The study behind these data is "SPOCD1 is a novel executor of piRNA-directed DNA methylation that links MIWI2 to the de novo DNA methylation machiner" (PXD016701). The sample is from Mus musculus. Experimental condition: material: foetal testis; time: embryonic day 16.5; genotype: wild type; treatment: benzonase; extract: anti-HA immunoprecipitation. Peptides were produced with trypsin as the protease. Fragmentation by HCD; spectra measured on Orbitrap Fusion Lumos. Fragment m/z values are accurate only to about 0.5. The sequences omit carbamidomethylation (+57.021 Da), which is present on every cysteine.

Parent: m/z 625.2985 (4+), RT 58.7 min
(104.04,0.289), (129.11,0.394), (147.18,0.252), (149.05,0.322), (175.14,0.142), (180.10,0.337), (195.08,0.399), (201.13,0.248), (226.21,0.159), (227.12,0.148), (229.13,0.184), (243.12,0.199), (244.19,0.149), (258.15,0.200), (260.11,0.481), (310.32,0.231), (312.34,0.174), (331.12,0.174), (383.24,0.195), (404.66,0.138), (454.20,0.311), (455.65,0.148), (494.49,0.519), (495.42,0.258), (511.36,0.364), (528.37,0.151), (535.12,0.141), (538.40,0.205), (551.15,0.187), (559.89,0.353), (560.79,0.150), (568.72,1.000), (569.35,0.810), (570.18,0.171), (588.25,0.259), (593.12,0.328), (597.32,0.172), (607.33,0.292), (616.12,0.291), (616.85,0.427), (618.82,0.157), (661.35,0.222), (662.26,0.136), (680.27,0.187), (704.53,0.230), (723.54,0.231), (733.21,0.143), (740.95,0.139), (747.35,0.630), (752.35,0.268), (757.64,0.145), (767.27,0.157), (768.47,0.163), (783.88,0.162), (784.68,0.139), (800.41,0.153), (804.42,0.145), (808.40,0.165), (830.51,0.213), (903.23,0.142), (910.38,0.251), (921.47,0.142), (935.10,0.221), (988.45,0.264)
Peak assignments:
  175.14 y1
  312.34 y2
  383.24 y3
  511.36 y4
  752.35 y6
  910.38 y8
  568.72 y10^2
  618.82 y11^2
  768.47 y14^2
  935.10 y17^2
  723.54 y20^3
  747.35 y21^3
  260.11 b2
  331.12 b3
  607.33 y5-17
  243.12 b2-17
  704.53 y13^2 or y19^3
  104.04 imm M
Peptide call: MQAGEIGEM(+15.99)KDGVPEGTQLQAHR
Confidence: 0.99
Formula: C102H168N32O37S2; Monoisotopic mass: 2497.1690 Da; Bonds covered: 12 of 22; Species: Mus musculus